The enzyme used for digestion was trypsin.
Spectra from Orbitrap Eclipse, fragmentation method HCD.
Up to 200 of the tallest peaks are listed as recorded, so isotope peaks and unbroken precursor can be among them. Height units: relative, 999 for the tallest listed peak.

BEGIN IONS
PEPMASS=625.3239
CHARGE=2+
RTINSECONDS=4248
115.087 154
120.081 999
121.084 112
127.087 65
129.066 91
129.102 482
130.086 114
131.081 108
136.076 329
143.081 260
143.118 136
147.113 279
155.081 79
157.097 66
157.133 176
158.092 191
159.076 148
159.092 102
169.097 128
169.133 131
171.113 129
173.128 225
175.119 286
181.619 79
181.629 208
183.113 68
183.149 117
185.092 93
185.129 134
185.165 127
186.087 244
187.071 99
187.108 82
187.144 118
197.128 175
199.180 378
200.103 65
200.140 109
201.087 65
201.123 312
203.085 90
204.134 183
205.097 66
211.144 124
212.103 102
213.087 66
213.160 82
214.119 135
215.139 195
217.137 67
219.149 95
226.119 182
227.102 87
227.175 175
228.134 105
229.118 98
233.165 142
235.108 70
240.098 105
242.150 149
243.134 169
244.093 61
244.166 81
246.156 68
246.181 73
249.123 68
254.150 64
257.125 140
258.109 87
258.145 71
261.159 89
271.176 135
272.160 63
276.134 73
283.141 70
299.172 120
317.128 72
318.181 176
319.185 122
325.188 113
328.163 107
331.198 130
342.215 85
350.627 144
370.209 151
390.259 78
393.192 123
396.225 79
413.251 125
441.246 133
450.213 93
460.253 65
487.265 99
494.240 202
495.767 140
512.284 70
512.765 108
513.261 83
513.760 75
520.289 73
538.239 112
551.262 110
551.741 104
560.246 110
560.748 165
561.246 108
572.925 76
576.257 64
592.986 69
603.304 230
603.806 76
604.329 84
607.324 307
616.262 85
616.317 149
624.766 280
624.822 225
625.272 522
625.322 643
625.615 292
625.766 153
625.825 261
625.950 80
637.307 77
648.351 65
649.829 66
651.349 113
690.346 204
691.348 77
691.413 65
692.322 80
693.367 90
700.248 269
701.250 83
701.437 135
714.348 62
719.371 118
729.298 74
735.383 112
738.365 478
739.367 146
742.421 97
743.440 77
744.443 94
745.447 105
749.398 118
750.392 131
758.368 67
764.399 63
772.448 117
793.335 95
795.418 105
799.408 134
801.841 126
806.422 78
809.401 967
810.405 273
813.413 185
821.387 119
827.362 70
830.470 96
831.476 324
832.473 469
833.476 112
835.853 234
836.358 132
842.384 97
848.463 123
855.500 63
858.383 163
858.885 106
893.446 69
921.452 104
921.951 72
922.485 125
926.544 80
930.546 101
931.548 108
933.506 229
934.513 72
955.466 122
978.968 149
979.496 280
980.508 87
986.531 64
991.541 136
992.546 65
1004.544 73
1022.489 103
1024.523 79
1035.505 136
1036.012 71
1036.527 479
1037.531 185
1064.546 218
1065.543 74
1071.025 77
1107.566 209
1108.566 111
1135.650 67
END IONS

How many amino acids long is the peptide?
The peptide is 13 residues long.

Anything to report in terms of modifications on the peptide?
Nope.

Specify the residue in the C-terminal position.
Arginine [R].

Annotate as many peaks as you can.
| m/z | ion |
|---|---|
| 175.119 | y1 |
| 393.192 | y3 |
| 494.240 | y4 |
| 607.324 | y5 |
| 738.365 | y6 |
| 809.401 | y7 |
| 922.485 | y8 |
| 1036.527 | y10 |
| 1107.566 | y11 |
| 143.081 | b2 |
| 214.119 | b3 |
| 328.163 | b5 |
| 441.246 | b6 |
| 512.284 | b7 |
| 158.092 | y1-NH3 |
| 115.087 | a2 |
| 413.251 | a6 |
| 616.317 | prec-H2O(2+) |
| 625.322 | prec(2+) |
| 186.087 | internal-AGG |
| 200.103 | internal-AAG |
| 228.134 | internal-GGL |
| 242.150 | internal-GLA |
| 257.125 | internal-AAGG |
| 299.172 | internal-AGGL |
| 625.825 | prec(2+) 13C |
| 739.367 | y6 13C |
| 810.405 | y7 13C |
| 1037.531 | y10 13C |
| 1108.566 | y11 13C |

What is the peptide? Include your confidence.
AAAGGLAMLTSMR (confidence 0.99)

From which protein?
Protein unc-45 homolog A (Unc45a, A0A9J7FQL1), residues 879 to 891 (other genes whose proteins hold it: 2).

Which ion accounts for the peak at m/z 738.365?
The ion observed at m/z 738.365 is y6. It represents the last 6 residues (MLTSMR), charge 1+.

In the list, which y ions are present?
y1, y3, y4, y5, y6, y7, y8, y10 and y11.